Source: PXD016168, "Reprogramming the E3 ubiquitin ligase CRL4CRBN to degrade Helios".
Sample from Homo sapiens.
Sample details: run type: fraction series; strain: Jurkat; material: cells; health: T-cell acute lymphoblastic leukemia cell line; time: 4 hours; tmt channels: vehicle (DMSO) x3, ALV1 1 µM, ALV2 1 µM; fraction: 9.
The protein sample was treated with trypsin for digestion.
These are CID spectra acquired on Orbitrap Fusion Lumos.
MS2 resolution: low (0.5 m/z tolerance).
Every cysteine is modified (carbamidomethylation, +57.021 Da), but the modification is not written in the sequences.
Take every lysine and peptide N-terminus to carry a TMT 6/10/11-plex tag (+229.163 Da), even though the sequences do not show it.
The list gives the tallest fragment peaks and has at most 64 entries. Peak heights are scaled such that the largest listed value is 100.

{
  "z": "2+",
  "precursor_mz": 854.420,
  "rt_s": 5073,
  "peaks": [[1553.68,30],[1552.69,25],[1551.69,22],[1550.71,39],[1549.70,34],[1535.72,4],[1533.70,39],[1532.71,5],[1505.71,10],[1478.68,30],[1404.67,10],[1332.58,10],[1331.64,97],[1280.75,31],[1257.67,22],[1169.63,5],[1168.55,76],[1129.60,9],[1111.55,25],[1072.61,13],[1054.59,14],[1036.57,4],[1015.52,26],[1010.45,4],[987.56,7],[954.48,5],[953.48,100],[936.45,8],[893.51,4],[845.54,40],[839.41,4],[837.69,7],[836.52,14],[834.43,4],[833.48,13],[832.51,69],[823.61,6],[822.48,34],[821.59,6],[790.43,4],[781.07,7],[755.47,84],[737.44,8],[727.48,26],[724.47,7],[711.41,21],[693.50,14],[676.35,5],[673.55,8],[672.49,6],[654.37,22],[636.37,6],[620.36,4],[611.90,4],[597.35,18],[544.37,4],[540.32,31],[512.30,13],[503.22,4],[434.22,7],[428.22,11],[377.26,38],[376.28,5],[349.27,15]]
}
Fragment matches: 349.27 a1, 377.26 b1, 434.22 y3-NH3, 512.30 a2, 540.32 b2, 597.35 b3, 654.37 b4, 676.35 y6-NH3, 693.50 y6, 727.48 a5, 737.44 b5-H2O, 755.47 b5, 839.41 y7-NH3, 845.54 precursor-H2O^2+, 936.45 y8-NH3, 953.48 y8, 954.48 y8 iso1, 987.56 a7, 1015.52 b7, 1036.57 y9-H2O, 1054.59 y9 or b8-H2O, 1072.61 b8, 1111.55 y10, 1129.60 b9, 1168.55 y11, 1169.63 y11 iso1, 1257.67 b10, 1331.64 y12, 1332.58 y12 iso1, 1404.67 b11, 1505.71 a12, 1533.70 b12
Peptide call: FYGGTPYGGQFER
Probability correct: 0.99
Alternatives: -
Formula: C77[13C]4H111N18[15N]O22
Bond coverage: 11 of 12
Protein match: Nucleolar RNA helicase 2 (DDX21, Q9NR30)
Position in protein: 292-304
Observed mass: 1706.825 Da